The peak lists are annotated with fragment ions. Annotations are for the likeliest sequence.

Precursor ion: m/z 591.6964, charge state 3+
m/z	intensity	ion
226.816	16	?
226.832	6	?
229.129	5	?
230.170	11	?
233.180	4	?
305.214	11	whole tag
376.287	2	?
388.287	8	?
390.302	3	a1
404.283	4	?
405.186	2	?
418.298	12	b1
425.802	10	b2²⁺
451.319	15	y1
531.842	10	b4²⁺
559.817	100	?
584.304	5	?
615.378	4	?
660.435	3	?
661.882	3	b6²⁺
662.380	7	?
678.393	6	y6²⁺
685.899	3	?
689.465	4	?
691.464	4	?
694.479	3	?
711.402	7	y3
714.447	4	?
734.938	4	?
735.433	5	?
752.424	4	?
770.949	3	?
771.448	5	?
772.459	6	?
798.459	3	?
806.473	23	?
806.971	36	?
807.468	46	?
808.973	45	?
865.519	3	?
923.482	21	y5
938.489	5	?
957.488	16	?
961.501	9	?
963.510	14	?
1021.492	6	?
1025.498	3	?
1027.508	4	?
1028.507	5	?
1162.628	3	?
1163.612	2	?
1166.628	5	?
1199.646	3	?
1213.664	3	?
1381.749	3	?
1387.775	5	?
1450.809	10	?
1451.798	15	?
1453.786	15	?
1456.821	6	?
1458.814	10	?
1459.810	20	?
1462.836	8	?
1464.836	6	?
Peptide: (tmtpro)-LK(tmtpro)PDEMK(tmtpro) - fairly high
PTMs: a TMTpro tag on the N-terminus, a TMTpro tag on K2 and a TMTpro tag on K7; Chemical formula: C61[13C]21H140N12[15N]6O21S; Precursor error: -0.8 ppm; Matched intensity: 15%; Protein match: Dihydrolipoamide acetyltransferase component of pyruvate dehydrogenase complex (pdhC, Q6MPR6); Organism: Bdellovibrio bacteriovorus; Order not fixed by the main ion series: P3-D4, E5-M6

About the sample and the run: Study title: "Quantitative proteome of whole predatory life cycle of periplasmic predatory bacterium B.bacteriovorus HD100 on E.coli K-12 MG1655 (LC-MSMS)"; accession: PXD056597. Sample origin: Bdellovibrio bacteriovorus HD100. Conditions of this sample: strain: HD100 and K-12 MG1655; material: cell pellet; genotype: wild type; medium: Ca/HEPES buffer. The proteins had been digested by trypsin. Instrument of acquisition: Orbitrap Fusion Lumos.